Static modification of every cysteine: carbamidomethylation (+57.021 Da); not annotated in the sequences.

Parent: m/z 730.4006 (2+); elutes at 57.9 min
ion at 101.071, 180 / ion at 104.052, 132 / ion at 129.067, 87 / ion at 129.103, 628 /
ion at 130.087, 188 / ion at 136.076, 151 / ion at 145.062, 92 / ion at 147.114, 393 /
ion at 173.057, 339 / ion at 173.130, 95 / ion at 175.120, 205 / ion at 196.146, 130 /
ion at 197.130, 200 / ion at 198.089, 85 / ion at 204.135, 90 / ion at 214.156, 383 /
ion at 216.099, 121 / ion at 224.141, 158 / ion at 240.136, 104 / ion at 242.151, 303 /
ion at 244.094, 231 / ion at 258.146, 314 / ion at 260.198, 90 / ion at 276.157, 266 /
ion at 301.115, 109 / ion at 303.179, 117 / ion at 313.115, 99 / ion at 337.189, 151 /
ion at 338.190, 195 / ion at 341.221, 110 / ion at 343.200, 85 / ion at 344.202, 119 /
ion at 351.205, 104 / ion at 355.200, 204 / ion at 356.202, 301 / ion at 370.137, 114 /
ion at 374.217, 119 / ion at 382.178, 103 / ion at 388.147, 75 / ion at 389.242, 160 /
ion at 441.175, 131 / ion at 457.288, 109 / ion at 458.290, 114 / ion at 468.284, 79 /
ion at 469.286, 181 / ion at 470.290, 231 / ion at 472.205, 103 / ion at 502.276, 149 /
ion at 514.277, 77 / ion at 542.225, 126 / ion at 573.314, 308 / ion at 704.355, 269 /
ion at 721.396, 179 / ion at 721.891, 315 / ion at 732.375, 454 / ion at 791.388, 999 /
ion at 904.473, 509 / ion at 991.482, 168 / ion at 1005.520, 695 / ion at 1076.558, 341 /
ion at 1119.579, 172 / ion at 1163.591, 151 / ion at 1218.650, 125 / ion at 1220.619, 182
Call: QLVKDENLMIEK, near certain, 99%
Formula: C63H110N16O21S | Calculated monoisotopic mass: 1458.7752 Da | Share of listed intensity explained: 34% | Cleavages seen: 6 of 11 | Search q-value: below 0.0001 | Source protein: Presequence protease, mitochondrial (CYM1, Q5A301) | Position in protein: 518-529 | Taxon: Candida albicans | Measured neutral mass: 1458.787 Da
Interpreted peaks:
101.07: a1
104.05: Imm-M
129.10: y1-H2O
130.09: y1-NH3
147.11: y1
214.16: a2
224.14: b2-H2O
242.15: b2
258.15: y2-H2O
276.16: y2
341.22: b3
343.20: int VKD
389.24: y3
472.21: int DENL
502.28: y4-H2O
721.40: precursor-H2O 2+
721.89: precursor-NH3 2+
991.48: y8
1119.58: y9
1218.65: y10

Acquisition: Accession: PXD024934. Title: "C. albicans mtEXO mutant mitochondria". Sample from Candida albicans. The sample: material: isolated mitochondria; extract: FASP trypsin digest. The proteins underwent trypsin digestion. Spectra from LTQ Orbitrap Elite, fragmentation method HCD.